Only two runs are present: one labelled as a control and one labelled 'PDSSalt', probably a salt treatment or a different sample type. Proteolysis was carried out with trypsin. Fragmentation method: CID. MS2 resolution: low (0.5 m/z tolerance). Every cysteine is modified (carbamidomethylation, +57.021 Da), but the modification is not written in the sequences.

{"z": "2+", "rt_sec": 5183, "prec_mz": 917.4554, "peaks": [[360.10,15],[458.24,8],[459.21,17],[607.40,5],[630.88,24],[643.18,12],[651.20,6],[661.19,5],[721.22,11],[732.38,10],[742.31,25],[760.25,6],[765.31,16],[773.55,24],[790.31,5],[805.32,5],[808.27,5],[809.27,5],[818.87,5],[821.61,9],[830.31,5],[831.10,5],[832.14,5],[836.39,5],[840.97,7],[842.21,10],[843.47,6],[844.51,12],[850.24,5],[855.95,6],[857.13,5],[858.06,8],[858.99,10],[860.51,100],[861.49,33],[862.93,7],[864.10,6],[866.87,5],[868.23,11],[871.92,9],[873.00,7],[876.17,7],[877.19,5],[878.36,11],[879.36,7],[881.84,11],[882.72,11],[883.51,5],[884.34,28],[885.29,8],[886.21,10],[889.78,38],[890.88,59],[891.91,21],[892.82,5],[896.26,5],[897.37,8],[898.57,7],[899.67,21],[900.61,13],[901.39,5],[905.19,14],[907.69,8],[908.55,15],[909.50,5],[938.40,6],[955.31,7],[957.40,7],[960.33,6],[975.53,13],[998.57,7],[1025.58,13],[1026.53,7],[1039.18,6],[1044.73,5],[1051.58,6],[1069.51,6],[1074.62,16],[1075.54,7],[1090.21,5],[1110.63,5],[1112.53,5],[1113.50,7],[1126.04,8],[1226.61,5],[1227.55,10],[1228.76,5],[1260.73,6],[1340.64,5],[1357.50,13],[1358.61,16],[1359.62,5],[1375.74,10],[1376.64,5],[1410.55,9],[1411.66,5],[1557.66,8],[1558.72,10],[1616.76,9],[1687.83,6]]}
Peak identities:
- b3, 360.10
- b4, 459.21
- y11^2+, 630.88
- b6-H2O, 643.18
- b6, 661.19
- a7, 732.38
- b7-H2O, 742.31
- b7, 760.25
- y14^2+, 773.55
- y7-NH3, 843.47
- b15^2+, 844.51
- y7, 860.51
- y7 isotope, 861.49
- parent-H2O^2+, 908.55
- y8, 975.53
- y9, 1074.62
- y9 isotope, 1075.54
- y11, 1260.73
- b12, 1340.64
- y12, 1375.74
- y12 isotope, 1376.64
- b14, 1616.76
- b15, 1687.83
Ranking:
#1 (ac)-MDAVDSVVDPLREFAK (0.99)
Modifications: acetylation on the N-terminus | Elemental formula: C80H128N20O27S | Calculated monoisotopic mass: 1832.8979 Da | Precursor error: -0.9 ppm | Bond coverage: 11 of 15 | Neutral mass: 1832.896 Da | Stretches of unproven order: M1-D2, P10-R12, E13-F14